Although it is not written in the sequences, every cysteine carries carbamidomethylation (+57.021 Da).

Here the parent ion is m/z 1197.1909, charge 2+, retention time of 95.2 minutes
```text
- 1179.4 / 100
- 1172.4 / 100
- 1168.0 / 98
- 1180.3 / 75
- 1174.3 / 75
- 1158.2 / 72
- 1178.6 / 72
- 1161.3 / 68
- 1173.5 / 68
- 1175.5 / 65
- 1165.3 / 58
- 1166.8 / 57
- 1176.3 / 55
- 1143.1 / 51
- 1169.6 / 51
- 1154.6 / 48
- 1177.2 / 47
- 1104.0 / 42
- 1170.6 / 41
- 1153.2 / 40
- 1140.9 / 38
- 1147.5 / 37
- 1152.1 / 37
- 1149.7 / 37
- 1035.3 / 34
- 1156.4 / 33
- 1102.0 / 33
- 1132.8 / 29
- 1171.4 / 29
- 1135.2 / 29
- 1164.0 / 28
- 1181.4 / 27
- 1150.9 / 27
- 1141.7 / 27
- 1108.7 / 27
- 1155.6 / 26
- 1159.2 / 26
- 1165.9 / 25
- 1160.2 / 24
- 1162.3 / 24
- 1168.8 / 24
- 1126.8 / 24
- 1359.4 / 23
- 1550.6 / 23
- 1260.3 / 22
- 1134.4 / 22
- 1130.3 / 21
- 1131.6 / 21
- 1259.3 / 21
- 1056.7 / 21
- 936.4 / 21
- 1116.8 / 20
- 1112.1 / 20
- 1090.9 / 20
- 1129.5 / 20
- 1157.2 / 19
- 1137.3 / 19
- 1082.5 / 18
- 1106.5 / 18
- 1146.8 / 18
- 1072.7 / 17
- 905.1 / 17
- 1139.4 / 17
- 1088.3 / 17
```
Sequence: VPPTDVVEVVVSPPYVFLPLVK
Conf.: 60%
Runners-up: none close
Peak assignments:
```text
- 1179.4 / 100 "unassigned"
- 1172.4 / 100 "unassigned"
- 1168.0 / 98 "unassigned"
- 1180.3 / 75 "unassigned"
- 1174.3 / 75 "unassigned"
- 1158.2 / 72 "unassigned"
- 1178.6 / 72 "unassigned"
- 1161.3 / 68 "unassigned"
- 1173.5 / 68 "unassigned"
- 1175.5 / 65 "unassigned"
- 1165.3 / 58 "unassigned"
- 1166.8 / 57 "unassigned"
- 1176.3 / 55 "unassigned"
- 1143.1 / 51 "unassigned"
- 1169.6 / 51 "unassigned"
- 1154.6 / 48 "unassigned"
- 1177.2 / 47 "unassigned"
- 1104.0 / 42 "unassigned"
- 1170.6 / 41 "unassigned"
- 1153.2 / 40 "unassigned"
- 1140.9 / 38 "unassigned"
- 1147.5 / 37 "unassigned"
- 1152.1 / 37 "unassigned"
- 1149.7 / 37 "unassigned"
- 1035.3 / 34 "unassigned"
- 1156.4 / 33 "unassigned"
- 1102.0 / 33 "unassigned"
- 1132.8 / 29 "unassigned"
- 1171.4 / 29 "unassigned"
- 1135.2 / 29 "unassigned"
- 1164.0 / 28 "unassigned"
- 1181.4 / 27 "unassigned"
- 1150.9 / 27 "unassigned"
- 1141.7 / 27 "unassigned"
- 1108.7 / 27 "unassigned"
- 1155.6 / 26 "unassigned"
- 1159.2 / 26 "unassigned"
- 1165.9 / 25 "unassigned"
- 1160.2 / 24 "unassigned"
- 1162.3 / 24 "unassigned"
- 1168.8 / 24 "unassigned"
- 1126.8 / 24 "unassigned"
- 1359.4 / 23 "unassigned"
- 1550.6 / 23 "unassigned"
- 1260.3 / 22 "unassigned"
- 1134.4 / 22 "unassigned"
- 1130.3 / 21 "unassigned"
- 1131.6 / 21 "unassigned"
- 1259.3 / 21 "unassigned"
- 1056.7 / 21 "unassigned"
- 936.4 / 21 "b(9)"
- 1116.8 / 20 "unassigned"
- 1112.1 / 20 "unassigned"
- 1090.9 / 20 "unassigned"
- 1129.5 / 20 "unassigned"
- 1157.2 / 19 "unassigned"
- 1137.3 / 19 "unassigned"
- 1082.5 / 18 "unassigned"
- 1106.5 / 18 "unassigned"
- 1146.8 / 18 "unassigned"
- 1072.7 / 17 "unassigned"
- 905.1 / 17 "unassigned"
- 1139.4 / 17 "unassigned"
- 1088.3 / 17 "unassigned"
```

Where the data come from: The sample was digested using trypsin. Ion dissociation was performed by CID. Fragment m/z values are accurate only to about 0.5.